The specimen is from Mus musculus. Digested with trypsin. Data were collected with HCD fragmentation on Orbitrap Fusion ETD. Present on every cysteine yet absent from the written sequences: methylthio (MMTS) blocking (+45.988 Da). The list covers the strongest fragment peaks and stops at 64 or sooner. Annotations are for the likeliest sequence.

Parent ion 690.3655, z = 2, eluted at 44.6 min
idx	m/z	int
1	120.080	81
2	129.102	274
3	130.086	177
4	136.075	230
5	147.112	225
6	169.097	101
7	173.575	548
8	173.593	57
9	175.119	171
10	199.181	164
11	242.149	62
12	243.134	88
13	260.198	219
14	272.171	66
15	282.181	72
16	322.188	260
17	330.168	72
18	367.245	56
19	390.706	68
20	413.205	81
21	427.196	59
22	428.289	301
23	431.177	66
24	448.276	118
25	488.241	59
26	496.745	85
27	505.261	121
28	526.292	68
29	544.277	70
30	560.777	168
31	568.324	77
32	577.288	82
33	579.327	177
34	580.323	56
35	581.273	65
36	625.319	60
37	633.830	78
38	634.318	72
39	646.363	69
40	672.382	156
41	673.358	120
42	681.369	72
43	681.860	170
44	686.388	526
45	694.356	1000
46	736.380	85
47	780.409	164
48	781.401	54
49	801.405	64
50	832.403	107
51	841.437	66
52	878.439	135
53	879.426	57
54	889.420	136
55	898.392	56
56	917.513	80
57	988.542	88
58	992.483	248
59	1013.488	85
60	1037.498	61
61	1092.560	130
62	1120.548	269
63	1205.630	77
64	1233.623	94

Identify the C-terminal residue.
Lysine (K)

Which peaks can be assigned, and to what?
  147.112 y1
  260.198 y2
  686.388 y6
  801.405 y7
  1013.488 y9
  633.830 y11(2+)
  367.245 b3
  579.327 b5
  694.356 b6
  878.439 b8
  992.483 b9
  496.745 b9(2+)
  1120.548 b10
  560.777 b10(2+)
  1233.623 b11
  129.102 y1-H2O
  130.086 y1-NH3
  625.319 y11-NH3(2+)
  1205.630 a11
  681.369 precursor-H2O(2+)
  681.860 precursor-NH3(2+)
  242.149 internal QI
  427.196 internal PSNQ
  581.273 internal PRPDD

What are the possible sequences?
IPRPDDPSNQIK
Confidence: 99%

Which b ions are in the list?
b3, b5, b6, b8, b9, b10 and b11.

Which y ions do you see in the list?
y1, y2, y6, y7, y9 and y11.

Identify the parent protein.
Vigilin (Hdlbp, Q8VDJ3), residues 186 to 197.

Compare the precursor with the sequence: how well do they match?
The m/z should be 690.3675 in theory, so the error is -2.9 ppm.